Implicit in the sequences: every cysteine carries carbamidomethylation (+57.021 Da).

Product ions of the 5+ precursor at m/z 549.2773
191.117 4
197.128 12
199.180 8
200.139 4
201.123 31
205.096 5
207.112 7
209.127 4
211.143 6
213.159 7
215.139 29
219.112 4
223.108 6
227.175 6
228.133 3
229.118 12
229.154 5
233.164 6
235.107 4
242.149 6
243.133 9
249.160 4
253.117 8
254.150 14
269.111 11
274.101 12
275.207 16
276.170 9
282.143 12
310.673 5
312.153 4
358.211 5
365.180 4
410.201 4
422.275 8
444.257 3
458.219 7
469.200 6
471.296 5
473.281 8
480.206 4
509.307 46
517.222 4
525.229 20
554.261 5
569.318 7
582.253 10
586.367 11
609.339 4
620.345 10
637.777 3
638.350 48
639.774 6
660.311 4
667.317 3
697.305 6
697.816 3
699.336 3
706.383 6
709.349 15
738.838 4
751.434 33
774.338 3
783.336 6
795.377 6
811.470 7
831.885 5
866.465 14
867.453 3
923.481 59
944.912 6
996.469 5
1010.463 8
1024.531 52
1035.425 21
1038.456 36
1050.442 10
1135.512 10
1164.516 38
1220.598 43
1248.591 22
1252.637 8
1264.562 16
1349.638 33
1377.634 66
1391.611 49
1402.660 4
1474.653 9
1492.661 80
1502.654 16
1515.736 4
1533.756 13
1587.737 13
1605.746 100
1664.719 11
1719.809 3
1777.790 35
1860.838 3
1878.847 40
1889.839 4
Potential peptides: no confident match

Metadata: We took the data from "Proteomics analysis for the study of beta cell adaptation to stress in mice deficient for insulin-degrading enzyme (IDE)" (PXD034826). The biological source of the sample is Mus musculus. The sample: strain: NOD; material: pancreatic islets. Protease for the digest: trypsin. These spectra were measured on timsTOF. Note that fragments of known charge are reported as if singly charged.